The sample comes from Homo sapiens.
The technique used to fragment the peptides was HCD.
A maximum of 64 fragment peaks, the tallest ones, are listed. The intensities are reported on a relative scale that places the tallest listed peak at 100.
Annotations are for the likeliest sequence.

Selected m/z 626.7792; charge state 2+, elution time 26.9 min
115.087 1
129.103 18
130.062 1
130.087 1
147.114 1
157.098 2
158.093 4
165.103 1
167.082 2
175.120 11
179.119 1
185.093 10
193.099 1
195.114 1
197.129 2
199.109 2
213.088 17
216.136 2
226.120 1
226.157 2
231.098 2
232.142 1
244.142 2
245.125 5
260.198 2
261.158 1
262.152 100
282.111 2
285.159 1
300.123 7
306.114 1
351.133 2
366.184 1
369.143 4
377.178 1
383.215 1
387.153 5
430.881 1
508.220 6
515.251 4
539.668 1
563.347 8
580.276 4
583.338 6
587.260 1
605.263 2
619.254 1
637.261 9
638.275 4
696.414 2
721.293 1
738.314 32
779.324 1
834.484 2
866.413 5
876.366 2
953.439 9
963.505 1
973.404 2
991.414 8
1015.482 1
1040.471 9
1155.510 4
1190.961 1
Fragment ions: y1 (175.12); y2 (262.15); y3 (377.18); y4 (508.22); y5 (637.26); y6 (738.31); y7 (866.41); y8 (953.44); y9 (1040.47); y10 (1155.51); b2 (213.09); b3 (300.12); b4 (387.15); b5 (515.25); b8 (876.37); b9 (991.41); y1-NH3 (158.09); y2-H2O (244.14); y2-NH3 (245.13); y5-H2O (619.25); y6-NH3 (721.29); b3-H2O (282.11); b4-H2O (369.14); b9-H2O (973.40); a2 (185.09); internal SK (216.14); internal TE (231.10)
ID: PDSSKTEMDSR
Assignment confidence: almost certain
Molecular formula: C48H81N15O22S | Explained intensity: 75% | Protein's organism: Homo sapiens | Neutral mass: 1251.544 Da